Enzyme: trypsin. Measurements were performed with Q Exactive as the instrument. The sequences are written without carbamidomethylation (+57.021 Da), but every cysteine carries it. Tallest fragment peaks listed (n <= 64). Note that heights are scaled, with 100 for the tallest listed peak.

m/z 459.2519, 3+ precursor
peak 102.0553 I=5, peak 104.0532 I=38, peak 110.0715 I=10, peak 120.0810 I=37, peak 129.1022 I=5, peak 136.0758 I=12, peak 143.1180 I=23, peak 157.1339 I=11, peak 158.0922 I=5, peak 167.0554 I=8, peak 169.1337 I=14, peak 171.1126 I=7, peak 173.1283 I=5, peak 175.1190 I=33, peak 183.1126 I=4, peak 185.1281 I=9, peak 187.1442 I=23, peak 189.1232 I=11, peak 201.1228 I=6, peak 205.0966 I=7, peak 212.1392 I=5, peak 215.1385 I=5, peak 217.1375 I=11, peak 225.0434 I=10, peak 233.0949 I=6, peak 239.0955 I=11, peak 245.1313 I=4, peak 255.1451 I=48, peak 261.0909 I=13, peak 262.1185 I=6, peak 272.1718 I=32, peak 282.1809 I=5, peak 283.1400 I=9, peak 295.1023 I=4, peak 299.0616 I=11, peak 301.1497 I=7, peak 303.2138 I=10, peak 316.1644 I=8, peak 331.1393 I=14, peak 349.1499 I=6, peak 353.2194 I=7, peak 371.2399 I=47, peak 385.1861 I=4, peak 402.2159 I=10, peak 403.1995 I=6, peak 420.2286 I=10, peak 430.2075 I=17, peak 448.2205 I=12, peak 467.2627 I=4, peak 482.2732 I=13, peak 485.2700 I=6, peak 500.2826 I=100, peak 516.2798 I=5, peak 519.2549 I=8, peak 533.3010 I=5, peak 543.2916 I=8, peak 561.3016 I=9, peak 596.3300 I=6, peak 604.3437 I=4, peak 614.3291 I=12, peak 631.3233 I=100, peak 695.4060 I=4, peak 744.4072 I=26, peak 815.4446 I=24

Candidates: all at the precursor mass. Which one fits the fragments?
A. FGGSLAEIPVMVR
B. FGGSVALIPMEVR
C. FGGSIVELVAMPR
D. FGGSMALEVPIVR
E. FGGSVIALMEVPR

FGGSVIALMEVPR, candidate E.

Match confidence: 99%
Peak annotations: 631.3233 is y5 | 500.2826 is y4 | 255.1451 is y2-NH3 | 371.2399 is y3 | 104.0532 is immonium M | 120.0810 is immonium F | 175.1190 is y1 | 272.1718 is y2 | 744.4072 is y6 | 815.4446 is y7 | 430.2075 is b5-H2O | 331.1393 is b4-H2O | 482.2732 is y4-H2O | 261.0909 is int(ME) | 614.3291 is b7-H2O | 448.2205 is b5 | 157.1339 is int(IA-CO) | 217.1375 is int(LM-CO) | 185.1281 is int(IA) | 561.3016 is b6 | 543.2916 is b6-H2O | 316.1644 is y5(2+) | 301.1497 is int(GGSV) | 205.0966 is b2 | 349.1499 is b4 | 233.0949 is int(ME-CO) | 262.1185 is b3 | 158.0922 is y1-NH3 | 102.0553 is immonium E | 245.1313 is int(LM)